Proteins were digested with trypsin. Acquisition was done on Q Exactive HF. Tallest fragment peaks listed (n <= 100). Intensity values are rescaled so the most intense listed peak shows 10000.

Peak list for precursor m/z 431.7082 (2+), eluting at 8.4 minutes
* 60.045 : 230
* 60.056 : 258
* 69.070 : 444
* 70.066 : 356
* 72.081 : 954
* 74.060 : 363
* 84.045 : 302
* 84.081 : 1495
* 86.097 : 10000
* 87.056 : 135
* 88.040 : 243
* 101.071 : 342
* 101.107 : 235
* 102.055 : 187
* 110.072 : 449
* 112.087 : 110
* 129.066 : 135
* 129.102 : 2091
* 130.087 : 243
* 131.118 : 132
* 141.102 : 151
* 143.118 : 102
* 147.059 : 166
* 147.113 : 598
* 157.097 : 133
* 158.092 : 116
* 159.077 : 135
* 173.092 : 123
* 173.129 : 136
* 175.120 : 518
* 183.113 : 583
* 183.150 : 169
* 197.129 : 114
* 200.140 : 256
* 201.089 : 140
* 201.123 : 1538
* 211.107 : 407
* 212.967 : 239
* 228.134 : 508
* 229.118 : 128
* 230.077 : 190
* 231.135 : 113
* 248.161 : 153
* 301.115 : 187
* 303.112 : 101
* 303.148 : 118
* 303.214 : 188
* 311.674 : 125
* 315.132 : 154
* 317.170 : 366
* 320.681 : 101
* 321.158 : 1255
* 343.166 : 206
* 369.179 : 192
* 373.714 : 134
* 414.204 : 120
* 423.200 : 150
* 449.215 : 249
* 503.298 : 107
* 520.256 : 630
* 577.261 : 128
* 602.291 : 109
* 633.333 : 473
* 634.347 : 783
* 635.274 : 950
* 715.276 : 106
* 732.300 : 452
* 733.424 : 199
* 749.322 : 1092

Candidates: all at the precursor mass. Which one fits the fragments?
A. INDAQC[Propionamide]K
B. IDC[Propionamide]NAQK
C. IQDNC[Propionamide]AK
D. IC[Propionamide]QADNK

INDAQC[Propionamide]K, labeled A.

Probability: 0.99
Peak labels: 84.045 imm(Q-NH3), 84.081 imm(K-NH3), 86.097 imm(L/I), 87.056 imm(N), 88.040 imm(D), 101.071 imm(Q), 101.107 imm(K), 129.102 y1-H2O, 130.087 y1-NH3, 147.113 y1, 200.140 a2, 211.107 b2-NH3, 228.134 b2, 230.077 int. ND, 301.115 int. NDA, 303.112 int. QC[Propionamide], 303.148 y2-H2O, 315.132 int. DAQ, 321.158 y2, 343.166 b3, 414.204 b4, 423.200 precursor-NH3++, 449.215 y3, 520.256 y4, 635.274 y5, 732.300 y6-NH3, 749.322 y6